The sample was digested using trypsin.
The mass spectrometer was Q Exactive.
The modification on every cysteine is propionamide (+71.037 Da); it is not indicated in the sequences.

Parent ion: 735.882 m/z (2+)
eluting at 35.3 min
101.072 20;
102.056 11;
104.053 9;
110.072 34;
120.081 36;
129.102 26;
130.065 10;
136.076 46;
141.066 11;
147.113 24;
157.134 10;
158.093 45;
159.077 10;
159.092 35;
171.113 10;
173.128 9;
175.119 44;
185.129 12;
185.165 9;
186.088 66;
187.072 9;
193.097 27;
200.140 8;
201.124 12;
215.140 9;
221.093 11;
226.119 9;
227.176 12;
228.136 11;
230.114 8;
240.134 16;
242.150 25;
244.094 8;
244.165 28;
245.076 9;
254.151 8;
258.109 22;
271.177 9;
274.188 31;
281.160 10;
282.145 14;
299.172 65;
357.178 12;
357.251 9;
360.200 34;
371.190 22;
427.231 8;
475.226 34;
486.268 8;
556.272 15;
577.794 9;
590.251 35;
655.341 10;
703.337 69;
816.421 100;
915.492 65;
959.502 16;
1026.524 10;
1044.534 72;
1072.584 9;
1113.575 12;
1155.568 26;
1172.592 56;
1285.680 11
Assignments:
175.119  y1
360.200  y3
475.226  y4
590.251  y5
703.337  y6
816.421  y7
915.492  y8
1044.534  y9
1172.592  y10
1285.680  y11
186.088  b2
299.172  b3
427.231  b4
556.272  b5
655.341  b6
1026.524  y9-H2O
1155.568  y10-NH3
577.794  y10-H2O++
281.160  b3-H2O
282.145  b3-NH3
158.093  a2
271.177  a3
157.134  internal AL-CO
185.129  internal AL
227.176  internal II
230.114  internal QE-CO
242.150  internal LQ
258.109  internal QE
357.178  internal QEV
371.190  internal LQE
101.072  immonium Q
102.056  immonium E
Proposed peptide: NALQEVIIDDNAR (0.99)
Modifications: none
Theoretical neutral mass: 1469.7474 Da
Bond coverage: 10 of 12
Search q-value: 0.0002
Observed mass: 1469.749 Da
Residues the ladder does not order: N1-A2, N11-A12